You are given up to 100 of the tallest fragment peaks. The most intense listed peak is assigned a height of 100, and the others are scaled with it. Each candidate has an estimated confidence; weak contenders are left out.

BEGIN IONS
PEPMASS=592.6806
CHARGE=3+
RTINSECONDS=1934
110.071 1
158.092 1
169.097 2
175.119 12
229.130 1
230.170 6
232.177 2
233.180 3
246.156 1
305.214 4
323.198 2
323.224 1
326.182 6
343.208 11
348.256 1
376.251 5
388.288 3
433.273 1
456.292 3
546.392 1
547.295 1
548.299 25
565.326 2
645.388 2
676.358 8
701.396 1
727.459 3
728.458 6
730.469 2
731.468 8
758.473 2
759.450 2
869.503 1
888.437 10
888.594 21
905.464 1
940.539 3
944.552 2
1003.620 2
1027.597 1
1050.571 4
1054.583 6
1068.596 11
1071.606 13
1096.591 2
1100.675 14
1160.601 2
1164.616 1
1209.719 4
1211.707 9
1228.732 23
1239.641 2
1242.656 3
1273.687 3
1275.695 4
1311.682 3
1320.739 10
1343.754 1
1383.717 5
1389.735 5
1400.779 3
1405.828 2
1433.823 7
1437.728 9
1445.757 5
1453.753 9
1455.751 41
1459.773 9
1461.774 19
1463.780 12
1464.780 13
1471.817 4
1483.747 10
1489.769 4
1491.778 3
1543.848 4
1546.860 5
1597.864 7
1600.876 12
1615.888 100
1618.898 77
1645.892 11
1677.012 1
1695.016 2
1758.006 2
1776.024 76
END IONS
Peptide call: (tmtpro)-AGDQPDK(tmtpro)IPAR [almost certain, 99%]
Modified residues: a TMTpro tag on the N-terminus and a TMTpro tag on K7; Formula: C65[13C]14H132N18[15N]4O23; Bonds covered: 10 of 10; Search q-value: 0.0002; From protein: Ubiquitin carboxyl-terminal hydrolase 54 (Usp54, Q6IE24); Location: 478-488; Precursor neutral mass: 1775.020 Da
Annotated peaks: 175.12 is y1; 246.16 is y2; 343.21 is y3; 456.29 is y4; 888.59 is y5; 1003.62 is y6; 1100.68 is y7; 1228.73 is y8; 1343.75 is y9; 1400.78 is y10; 376.25 is b1; 433.27 is b2; 548.30 is b3; 676.36 is b4; 888.44 is b6; 1320.74 is b7; 1433.82 is b8; 158.09 is y1-NH3; 229.13 is y2-NH3; 326.18 is y3-NH3; 1211.71 is y8-NH3; 348.26 is a1; 1405.83 is a8; 1776.02 is precursor; 645.39 is int PDK(tmtpro); 758.47 is int PDK(tmtpro)I; 305.21 is whole tag

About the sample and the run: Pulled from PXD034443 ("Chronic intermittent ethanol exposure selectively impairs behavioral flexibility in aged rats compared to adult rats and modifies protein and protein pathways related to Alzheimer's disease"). Organism: Rattus norvegicus. Recorded for this sample: material: hippocampus; time: aged (70 weeks old at start); tmt mix: ethanol gavage and water gavage rats; fraction: 23. The sample was digested using trypsin. MS used: Q Exactive HF.